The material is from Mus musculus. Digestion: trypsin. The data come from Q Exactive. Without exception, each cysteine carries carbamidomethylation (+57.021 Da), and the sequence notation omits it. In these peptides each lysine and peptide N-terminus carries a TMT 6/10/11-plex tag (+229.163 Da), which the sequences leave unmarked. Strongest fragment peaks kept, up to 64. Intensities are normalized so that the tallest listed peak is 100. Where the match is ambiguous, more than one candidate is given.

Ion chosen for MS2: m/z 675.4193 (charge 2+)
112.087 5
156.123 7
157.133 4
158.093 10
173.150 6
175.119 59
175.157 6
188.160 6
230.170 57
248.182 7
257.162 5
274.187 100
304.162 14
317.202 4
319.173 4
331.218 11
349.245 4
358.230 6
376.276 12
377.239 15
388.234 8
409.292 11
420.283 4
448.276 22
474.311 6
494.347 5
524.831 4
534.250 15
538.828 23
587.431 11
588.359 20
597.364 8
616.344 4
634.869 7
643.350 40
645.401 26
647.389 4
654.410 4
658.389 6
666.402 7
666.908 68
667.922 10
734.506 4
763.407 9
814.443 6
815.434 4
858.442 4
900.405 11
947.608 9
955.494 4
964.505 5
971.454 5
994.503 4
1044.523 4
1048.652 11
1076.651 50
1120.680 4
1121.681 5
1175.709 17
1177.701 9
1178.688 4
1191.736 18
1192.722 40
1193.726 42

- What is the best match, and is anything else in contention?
  KFVNEVR, 90%

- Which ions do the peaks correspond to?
  274.187: y2
666.908: p-NH3^2
175.119: y1
230.170: whole tag
1076.651: b5
538.828: b5^2
588.359: b6^2
1175.709: b6
587.431: b1
1048.652: a5
158.093: y1-NH3
947.608: b4
763.407: y6
666.402: p-H2O^2
474.311: b4^2
257.162: y2-NH3
112.087: imm. R-NH3
734.506: b2
616.344: y5

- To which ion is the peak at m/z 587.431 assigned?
  Peak m/z 587.431 -> b1: the first residue (K), charge 1+.

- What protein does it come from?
  V-type proton ATPase 116 kDa subunit a 1 (Atp6v0a1, Q9Z1G4), residues 50 to 56 (not unique: other genes encoding it, 1).

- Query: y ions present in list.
  y1, y2, y5 and y6.